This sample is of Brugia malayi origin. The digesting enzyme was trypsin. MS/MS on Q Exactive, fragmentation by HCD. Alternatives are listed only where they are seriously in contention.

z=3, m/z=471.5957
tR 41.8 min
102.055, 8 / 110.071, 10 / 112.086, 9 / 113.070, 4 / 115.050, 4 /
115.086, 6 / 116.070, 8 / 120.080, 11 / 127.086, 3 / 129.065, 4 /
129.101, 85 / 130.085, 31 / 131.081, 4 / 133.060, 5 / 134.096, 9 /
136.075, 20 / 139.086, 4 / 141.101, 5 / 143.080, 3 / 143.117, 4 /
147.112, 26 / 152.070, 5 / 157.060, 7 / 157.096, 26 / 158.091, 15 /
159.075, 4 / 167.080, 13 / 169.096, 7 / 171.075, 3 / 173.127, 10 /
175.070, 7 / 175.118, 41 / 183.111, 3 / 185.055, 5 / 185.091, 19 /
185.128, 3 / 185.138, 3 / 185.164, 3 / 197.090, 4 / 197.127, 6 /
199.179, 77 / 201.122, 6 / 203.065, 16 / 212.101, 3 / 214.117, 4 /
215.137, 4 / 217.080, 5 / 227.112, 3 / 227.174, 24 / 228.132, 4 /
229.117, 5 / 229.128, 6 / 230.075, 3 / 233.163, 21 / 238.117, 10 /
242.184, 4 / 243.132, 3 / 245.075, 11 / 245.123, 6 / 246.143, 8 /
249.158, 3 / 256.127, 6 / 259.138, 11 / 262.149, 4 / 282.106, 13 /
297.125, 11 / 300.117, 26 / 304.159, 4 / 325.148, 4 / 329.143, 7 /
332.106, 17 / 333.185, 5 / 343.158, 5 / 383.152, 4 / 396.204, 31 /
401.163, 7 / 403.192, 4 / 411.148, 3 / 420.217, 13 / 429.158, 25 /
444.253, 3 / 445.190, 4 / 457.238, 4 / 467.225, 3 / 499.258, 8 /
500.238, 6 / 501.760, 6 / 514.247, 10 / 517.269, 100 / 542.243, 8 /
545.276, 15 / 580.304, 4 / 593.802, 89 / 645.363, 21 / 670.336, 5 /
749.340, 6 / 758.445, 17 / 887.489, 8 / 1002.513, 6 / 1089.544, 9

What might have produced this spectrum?
ILPSDELKPSASR (very high, 99%)

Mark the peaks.
102.06: immonium E | 112.09: immonium R-NH3 | 131.08: internal SA-CO | 157.10: internal PS-CO | 158.09: y1-NH3+ | 159.08: internal SA | 167.08: internal PS-H2O | 175.07: internal SD-CO | 175.12: y1+ | 185.06: internal SD-H2O | 185.09: internal PS | 199.18: a2+ | 203.07: internal SD | 215.14: internal EL-CO | 217.08: internal DE-CO | 227.17: b2+ | 238.12: internal PSA-H2O | 242.18: internal LK | 243.13: internal EL | 245.08: internal DE | 245.12: y2-NH3+ | 256.13: internal PSA | 259.14: y5++ | 262.15: y2+ | 282.11: internal PSD-H2O | 300.12: internal PSD | 332.11: internal SDE | 333.19: y3+ | 343.16: internal PSAS | 396.20: y11+++ | 403.19: y4-NH3+ | 420.22: y4+ | 429.16: internal PSDE | 445.19: internal SDEL | 499.26: y5-H2O+ | 500.24: y5-NH3+ | 501.76: y9++ | 517.27: y5+ | 542.24: internal PSDEL | 545.28: y10++ | 593.80: y11++ | 645.36: y6+ | 670.34: internal PSDELK | 758.45: y7+ | 887.49: y8+ | 1002.51: y9+ | 1089.54: y10+